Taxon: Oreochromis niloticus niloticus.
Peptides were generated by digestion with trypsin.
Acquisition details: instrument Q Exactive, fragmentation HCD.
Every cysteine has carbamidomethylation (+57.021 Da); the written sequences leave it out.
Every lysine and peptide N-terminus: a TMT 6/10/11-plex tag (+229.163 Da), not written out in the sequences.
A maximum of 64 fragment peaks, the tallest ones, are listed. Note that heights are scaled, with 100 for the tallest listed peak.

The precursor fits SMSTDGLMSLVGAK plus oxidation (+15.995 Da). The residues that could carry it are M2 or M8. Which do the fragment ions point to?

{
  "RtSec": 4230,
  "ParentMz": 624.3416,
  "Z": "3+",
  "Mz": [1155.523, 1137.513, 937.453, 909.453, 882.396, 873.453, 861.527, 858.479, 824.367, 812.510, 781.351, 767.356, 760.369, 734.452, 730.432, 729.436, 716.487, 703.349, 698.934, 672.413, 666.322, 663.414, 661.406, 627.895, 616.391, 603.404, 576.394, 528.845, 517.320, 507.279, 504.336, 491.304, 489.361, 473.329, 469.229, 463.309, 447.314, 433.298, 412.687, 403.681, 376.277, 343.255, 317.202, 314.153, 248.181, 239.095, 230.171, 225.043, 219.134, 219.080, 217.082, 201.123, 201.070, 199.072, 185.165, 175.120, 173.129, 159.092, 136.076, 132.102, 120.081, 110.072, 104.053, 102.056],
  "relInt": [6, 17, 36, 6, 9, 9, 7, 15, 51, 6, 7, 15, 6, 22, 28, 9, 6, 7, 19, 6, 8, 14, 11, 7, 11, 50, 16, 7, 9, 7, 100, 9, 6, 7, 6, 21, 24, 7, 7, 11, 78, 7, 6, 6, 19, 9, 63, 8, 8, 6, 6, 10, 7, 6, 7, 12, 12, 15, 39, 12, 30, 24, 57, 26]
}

It is M2, and not M8, that fits b6 at 824.367 and b7 at 937.453. The site turns out to be M2: SM[Oxidation]STDGLMSLVGAK.

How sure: 0.99
Marked peaks:
- immonium M, 104.053
- SL-CO internal, 173.129
- TD-H2O internal, 199.072
- MS-H2O internal, 201.070
- SL internal, 201.123
- TD internal, 217.082
- MS internal, 219.080
- intact tag, 230.171
- b1, 317.202
- y1, 376.277
- y2, 447.314
- y3, 504.336
- y4, 603.404
- b5-CH4SO, 703.349
- y5, 716.487
- b6-CH4SO, 760.369
- b6, 824.367
- b7-CH4SO, 873.453
- a7, 909.453
- b7, 937.453
- b9-H2O, 1137.513
- b9, 1155.523